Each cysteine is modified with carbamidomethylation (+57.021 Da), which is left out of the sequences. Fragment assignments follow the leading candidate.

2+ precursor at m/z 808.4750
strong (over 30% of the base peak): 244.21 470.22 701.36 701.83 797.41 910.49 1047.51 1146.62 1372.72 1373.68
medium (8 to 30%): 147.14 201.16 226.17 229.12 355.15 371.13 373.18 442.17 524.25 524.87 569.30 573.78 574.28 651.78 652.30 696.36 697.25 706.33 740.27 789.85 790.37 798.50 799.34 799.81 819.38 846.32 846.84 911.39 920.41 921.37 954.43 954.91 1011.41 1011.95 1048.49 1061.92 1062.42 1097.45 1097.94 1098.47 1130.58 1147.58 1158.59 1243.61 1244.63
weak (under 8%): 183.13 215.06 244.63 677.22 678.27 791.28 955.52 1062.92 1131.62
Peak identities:
  147.14 y1 +K
  244.21 y2 +P
  373.18 y3 +E
  696.36 y6 +PLI
  797.41 y7 +T
  910.49 y8 +L
  1047.51 y9 +H
  524.25 y9++
  1146.62 y10 +V
  573.78 y10++
  652.30 y12++ +GV
  701.36 y13++ +V
  215.06 b2 +VD
  371.13 b4 +VG
  470.22 b5 +V
  569.30 b6 +V
  706.33 b7 +H
  819.38 b8 +L
  920.41 b9 +T
  1130.58 b11 +PL
  1243.61 b12 +I
  1372.72 b13 +E
  226.17 y2-H2O
  355.15 y3-H2O
  442.17 a5
  799.34 precursor-H2O++
  697.25 y6 iso1
  798.50 y7 iso1
  911.39 y8 iso1
  921.37 b9 iso1
  1048.49 y9 iso1
  1131.62 b11 iso1
  1147.58 y10 iso1
  1244.63 b12 iso1
  1373.68 b13 iso1
Possible peptides:
* VDVGVVHLTPLIEPK (99%)
Mods: none
Formula: C75H126N18O21
Share of listed intensity explained: 72%
Backbone bonds with an ion: 12 of 14
Species: Mus musculus
Observed mass: 1614.935 Da

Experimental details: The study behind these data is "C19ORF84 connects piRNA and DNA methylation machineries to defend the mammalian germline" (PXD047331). Sampled organism(s): Mus musculus. The protein sample was treated with trypsin for digestion. Instrument and fragmentation method: Orbitrap Fusion Lumos, HCD. Expect fragment mass errors of up to 0.5 m/z.